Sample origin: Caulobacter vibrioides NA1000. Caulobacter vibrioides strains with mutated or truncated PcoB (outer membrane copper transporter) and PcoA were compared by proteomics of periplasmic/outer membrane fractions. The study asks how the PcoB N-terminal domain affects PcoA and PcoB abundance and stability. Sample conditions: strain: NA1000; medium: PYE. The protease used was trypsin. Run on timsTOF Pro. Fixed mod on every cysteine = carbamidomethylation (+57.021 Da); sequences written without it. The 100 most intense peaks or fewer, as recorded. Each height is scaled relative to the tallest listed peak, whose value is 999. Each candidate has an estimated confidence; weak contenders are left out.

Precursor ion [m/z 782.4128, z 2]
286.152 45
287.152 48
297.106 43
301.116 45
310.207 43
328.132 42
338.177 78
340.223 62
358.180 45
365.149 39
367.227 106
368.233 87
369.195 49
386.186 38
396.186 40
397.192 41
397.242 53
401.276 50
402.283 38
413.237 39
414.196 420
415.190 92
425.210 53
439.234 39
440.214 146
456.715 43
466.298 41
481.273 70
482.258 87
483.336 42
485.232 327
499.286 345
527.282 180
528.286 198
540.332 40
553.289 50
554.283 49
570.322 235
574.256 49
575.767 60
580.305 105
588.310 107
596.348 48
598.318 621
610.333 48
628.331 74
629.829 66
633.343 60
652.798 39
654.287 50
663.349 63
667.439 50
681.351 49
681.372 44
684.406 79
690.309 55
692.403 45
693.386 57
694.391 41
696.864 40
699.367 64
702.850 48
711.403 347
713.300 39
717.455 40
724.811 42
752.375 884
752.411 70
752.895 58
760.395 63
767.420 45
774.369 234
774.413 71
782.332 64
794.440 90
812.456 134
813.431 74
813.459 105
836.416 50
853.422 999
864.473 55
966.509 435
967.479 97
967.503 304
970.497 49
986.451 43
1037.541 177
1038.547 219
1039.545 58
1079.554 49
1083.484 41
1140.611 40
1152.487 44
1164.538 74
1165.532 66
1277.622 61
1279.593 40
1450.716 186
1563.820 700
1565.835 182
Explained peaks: internal AGGD = 301.116 | y_2 = 338.177 | b_5-18 = 396.186 | internal DLAI = 413.237 | b_5 = 414.196 | y_3 = 425.210 | a_6 = 499.286 | b_6 = 527.282 | a_7 = 570.322 | b_7-18 = 580.305 | b_7 = 598.318 | y_13-18^2 = 681.351 | b_8-18 = 693.386 | b_8-18 iso1 = 694.391 | b_8 = 711.403 | y_6 = 752.375 | b_9-18 = 794.440 | b_9 = 812.456 | b_9 iso1 = 813.459 | y_7 = 853.422 | y_8 = 966.509 | y_9 = 1037.541 | y_9 iso1 = 1038.547 | y_9 iso2 = 1039.545 | y_14 = 1450.716 | precursor = 1563.820
Match: LAGGDLAITPMVSYR [firm]
PTMs: none | Theoretical neutral mass: 1562.8127 Da | Explained intensity: 56% | Backbone bonds with an ion: 8 of 14 | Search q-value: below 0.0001 | Protein: TonB-dependent receptor (CCNA_00338, A0A0H3C5N1) | Protein positions: 650-664 | Measured neutral mass: 1562.811 Da | Order not fixed by the main ion series: A2-D5, P10-V12, Y14-R15